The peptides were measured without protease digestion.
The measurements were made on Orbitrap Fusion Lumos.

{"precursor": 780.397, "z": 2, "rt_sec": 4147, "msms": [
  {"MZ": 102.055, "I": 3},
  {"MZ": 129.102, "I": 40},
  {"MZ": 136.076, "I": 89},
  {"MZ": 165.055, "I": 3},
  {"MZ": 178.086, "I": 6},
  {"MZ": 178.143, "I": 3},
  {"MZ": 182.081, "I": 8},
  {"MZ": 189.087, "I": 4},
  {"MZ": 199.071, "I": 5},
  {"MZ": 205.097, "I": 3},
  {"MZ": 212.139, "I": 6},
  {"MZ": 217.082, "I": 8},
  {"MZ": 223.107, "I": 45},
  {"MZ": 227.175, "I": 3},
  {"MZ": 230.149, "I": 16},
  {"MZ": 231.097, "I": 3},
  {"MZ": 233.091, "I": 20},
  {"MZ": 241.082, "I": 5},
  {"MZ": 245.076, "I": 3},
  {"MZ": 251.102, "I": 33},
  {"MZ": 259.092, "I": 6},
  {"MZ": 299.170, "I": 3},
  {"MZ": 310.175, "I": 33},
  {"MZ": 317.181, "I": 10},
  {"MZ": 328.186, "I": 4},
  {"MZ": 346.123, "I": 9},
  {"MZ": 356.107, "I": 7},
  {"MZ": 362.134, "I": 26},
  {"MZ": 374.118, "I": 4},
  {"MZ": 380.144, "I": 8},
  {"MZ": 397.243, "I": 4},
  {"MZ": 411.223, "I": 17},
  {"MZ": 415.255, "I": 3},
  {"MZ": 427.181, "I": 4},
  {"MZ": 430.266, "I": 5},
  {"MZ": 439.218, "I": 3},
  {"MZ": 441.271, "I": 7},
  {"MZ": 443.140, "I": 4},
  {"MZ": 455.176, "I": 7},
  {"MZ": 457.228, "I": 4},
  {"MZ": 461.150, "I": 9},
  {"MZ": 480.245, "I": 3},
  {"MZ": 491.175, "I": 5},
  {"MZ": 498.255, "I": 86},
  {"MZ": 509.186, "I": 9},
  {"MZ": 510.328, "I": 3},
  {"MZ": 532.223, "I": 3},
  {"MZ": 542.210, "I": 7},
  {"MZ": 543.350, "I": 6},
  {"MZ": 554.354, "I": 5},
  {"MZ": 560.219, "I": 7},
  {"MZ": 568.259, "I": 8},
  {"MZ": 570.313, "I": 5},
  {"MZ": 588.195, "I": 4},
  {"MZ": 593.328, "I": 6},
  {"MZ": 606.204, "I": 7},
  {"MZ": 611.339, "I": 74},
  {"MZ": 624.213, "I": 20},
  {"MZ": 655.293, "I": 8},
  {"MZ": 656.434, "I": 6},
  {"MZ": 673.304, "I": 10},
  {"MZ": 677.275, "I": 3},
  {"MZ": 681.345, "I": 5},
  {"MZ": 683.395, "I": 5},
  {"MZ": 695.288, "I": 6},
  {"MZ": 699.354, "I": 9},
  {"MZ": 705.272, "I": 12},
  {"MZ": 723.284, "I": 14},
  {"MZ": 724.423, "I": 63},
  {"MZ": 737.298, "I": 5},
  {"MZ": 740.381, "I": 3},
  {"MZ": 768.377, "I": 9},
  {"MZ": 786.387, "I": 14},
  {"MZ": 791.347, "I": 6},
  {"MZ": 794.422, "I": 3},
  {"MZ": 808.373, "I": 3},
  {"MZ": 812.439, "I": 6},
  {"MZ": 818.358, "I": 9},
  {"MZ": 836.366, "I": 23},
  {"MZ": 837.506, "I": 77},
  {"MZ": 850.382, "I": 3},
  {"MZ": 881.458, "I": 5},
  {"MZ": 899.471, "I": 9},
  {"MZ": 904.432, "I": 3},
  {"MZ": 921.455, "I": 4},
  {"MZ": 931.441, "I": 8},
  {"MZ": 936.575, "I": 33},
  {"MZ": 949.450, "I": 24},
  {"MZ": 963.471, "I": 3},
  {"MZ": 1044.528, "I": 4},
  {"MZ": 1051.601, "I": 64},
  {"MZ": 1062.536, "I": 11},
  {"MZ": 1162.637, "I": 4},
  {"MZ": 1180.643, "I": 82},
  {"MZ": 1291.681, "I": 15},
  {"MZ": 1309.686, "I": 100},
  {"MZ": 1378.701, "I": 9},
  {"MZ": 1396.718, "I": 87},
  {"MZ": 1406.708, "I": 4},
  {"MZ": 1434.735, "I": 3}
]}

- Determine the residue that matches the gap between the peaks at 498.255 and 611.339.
  A gap of 113.084 fits leucine or isoleucine (L/I), residue mass 113.084.

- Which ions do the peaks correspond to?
  1309.686 y11, 136.076 Imm-Y, 1396.718 y12, 498.255 y4, 1180.643 y10, 837.506 y7, 611.339 y5, 1051.601 y9, 724.423 y6, 223.107 a2, 936.575 y8, 310.175 y2, 251.102 b2, 362.134 b3-H2O, 949.450 b8, 836.366 b7, 233.091 b2-H2O, 624.213 b5, 411.223 y3, 230.149 TK internal, 1291.681 y11-H2O, 723.284 b6, 705.272 b6-H2O, 1062.536 b9, 317.181 STK internal, 346.123 SEE internal, 818.358 b7-H2O, 461.150 SEED internal, 509.186 b4, 1378.701 b12, 931.441 b8-H2O, 182.081 y1, 380.144 b3, 217.082 SE internal, 606.204 b5-H2O, 356.107 EED-H2O internal, 441.271 DVLL internal, 259.092 EE internal, 212.139 TK-H2O internal, 593.328 y5-H2O, 695.288 a6, 199.071 SE-H2O internal, 681.345 b12-NH3 2+, 491.175 b4-H2O, 430.266 LSTK internal, 241.082 EE-H2O internal, 328.186 DVL internal, 1044.528 b9-H2O, 374.118 EED internal, 1162.637 y10-H2O, 189.087 ST internal, 457.228 EDVL internal, 921.455 a8, 299.170 STK-H2O internal, 480.245 y4-H2O, 102.055 Imm-E, 245.076 ED internal, 808.373 a7, 231.097 EE-CO internal, 227.175 LL internal, 415.255 LLST internal

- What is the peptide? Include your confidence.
  YSEEDVLLLSTKY
Confidence: firm
Other candidates: none